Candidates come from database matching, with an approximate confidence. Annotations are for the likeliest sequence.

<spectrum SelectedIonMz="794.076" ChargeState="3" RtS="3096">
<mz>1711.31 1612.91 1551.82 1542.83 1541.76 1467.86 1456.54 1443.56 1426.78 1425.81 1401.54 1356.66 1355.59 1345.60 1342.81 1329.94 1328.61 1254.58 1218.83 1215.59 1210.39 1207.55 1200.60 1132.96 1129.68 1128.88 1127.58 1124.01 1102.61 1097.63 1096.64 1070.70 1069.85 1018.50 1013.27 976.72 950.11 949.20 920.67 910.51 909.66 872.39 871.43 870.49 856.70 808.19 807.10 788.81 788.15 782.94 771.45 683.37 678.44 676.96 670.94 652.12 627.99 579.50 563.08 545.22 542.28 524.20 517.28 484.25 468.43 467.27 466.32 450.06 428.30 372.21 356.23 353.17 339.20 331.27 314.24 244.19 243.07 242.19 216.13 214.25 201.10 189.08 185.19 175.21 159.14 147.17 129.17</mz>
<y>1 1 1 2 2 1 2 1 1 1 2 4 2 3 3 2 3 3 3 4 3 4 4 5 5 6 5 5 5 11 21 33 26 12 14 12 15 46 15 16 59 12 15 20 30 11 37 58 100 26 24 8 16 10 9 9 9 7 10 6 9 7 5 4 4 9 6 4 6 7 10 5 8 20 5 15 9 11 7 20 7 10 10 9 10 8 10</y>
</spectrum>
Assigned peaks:
788.15  prec-H2O^3
949.20  y18^2
807.10  y15^2
856.70  y16^2
1069.85  y20^2
771.45  y14^2
214.25  a2
331.27  y3
678.44  y13^2
920.67  y17^2
1013.27  y19^2
242.19  b2
356.23  b3
159.14  imm W
129.17  y1-H2O
627.99  y12^2
467.27  b4-NH3
147.17  y1
339.20  b3-NH3
216.13  y2-H2O
524.20  b5-NH3
466.32  b4-H2O
314.24  y3-NH3
484.25  b4
1254.58  y12
1355.59  y13
1542.83  y14+i
1541.76  y14
1612.91  y15
1426.78  b13
Proposed peptides:
1) QLNQGQVAWTGSRPPFPGQPSK - 99%
PTMs: none
Molecular formula: C106H162N32O31
Share of listed intensity explained: 46%
Protein match: Aryl hydrocarbon receptor nuclear translocator 2 (Arnt2, Q61324)
Residues: 566-587
Neutral mass: 2379.206 Da

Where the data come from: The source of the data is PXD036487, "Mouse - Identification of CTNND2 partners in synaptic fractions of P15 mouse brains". Origin (species): Mus musculus. Sample details: strain: Swiss; material: brain synaptic membrane fraction; time: postnatal day 15. Peptides were produced with trypsin as the protease. The fragmentation method was HCD, and the measurements were made on Orbitrap Fusion. Fragment tolerance: 0.5 m/z.